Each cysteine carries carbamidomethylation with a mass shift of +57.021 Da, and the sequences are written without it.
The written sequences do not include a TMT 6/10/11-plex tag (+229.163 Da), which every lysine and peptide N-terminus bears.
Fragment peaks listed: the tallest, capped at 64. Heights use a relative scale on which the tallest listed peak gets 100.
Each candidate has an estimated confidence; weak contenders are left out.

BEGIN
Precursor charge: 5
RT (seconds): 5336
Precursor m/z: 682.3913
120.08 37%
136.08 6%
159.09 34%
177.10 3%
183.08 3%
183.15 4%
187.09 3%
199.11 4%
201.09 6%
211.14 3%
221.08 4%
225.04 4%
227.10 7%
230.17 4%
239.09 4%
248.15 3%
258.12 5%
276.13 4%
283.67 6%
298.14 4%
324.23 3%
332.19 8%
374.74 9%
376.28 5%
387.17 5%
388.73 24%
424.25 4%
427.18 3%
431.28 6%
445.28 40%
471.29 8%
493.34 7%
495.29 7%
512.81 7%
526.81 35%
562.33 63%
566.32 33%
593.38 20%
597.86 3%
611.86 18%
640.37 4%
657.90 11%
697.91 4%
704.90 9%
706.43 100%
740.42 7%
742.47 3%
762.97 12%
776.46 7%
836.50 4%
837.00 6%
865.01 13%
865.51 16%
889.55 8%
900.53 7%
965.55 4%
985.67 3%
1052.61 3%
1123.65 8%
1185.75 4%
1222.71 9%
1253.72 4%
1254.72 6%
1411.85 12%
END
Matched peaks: 120.08 (imm(F)), 136.08 (imm(Y)), 159.09 (imm(W)), 183.08 (int. AE-H2O), 183.15 (int. PI-CO), 199.11 (int. PE-CO), 201.09 (int. AE), 211.14 (int. PI), 227.10 (int. PE), 230.17 (cleaved tag), 248.15 (b3(2+)), 258.12 (int. WA), 276.13 (int. AGF), 283.67 (b4(2+)), 298.14 (int. PEA), 324.23 (int. PIL), 332.19 (b5(2+)), 376.28 (y1), 387.17 (int. WAE), 388.73 (b6(2+)), 424.25 (b2), 427.18 (int. PEAE), 445.28 (b7(2+)), 471.29 (y10(3+)), 493.34 (y6(2+)), 495.29 (b3), 526.81 (b8(2+)), 562.33 (b9(2+)), 566.32 (b4), 593.38 (y8(2+)), 611.86 (b10(2+)), 657.90 (y9(2+)), 697.91 (y10-NH3(2+)), 704.90 (b11(2+)), 706.43 (y10(2+)), 740.42 (b12(2+)), 742.47 (y4-NH3), 762.97 (y11(2+)), 776.46 (b6), 836.50 (y12(2+)), 837.00 (y12(2+) 13C), 865.01 (y13(2+)), 865.51 (y13(2+) 13C), 889.55 (b7), 900.53 (y14(2+)), 985.67 (y6), 1052.61 (b8), 1123.65 (b9), 1185.75 (y8), 1222.71 (b10), 1411.85 (y10)
Match: GHAAPILYAVWAEAGFLPEAELLNLRK (confidence 99%)
Modified residues: only the fixed ones; Elemental formula: C155[13C]8H253N37[15N]2O40; Calculated mass: 3406.9171 Da; Error: +0.9 ppm; Backbone bonds with an ion: 20 of 26; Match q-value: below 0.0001; Organism: Mus musculus

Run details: Organism of origin: Mus musculus. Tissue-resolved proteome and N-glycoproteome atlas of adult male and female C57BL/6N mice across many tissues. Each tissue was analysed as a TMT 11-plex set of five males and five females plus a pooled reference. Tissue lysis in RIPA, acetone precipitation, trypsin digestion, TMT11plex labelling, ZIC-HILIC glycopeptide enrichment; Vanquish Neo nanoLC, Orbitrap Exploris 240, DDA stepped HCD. Recorded for this sample: strain: C57BL/6N; sex: male and female mixed in TMT set. Digestion protease: trypsin. Instrument: Orbitrap Exploris 240, HCD.